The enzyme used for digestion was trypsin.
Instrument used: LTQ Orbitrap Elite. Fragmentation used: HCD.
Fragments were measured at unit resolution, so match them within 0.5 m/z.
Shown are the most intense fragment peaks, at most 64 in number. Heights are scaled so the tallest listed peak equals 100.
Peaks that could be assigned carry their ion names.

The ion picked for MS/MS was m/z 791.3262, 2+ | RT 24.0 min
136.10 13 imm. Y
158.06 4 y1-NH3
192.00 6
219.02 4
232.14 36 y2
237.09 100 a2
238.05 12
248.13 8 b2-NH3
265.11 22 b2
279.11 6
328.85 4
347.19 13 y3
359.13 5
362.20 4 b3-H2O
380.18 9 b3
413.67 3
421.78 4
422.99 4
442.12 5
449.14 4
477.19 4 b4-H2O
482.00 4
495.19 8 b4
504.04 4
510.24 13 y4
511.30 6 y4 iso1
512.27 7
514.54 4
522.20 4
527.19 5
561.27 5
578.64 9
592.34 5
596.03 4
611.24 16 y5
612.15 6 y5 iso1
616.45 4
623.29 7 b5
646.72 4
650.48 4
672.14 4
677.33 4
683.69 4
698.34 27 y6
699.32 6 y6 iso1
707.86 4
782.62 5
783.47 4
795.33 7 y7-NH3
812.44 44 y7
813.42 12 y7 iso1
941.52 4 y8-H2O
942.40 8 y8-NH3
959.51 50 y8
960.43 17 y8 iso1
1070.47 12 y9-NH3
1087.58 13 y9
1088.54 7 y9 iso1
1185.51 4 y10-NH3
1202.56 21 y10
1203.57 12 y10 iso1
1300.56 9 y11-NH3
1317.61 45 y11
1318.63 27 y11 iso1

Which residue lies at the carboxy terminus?
Arginine, i.e. R.

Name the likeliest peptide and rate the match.
TYDDQFNSTYDGR
Assignment confidence: near certain, 99%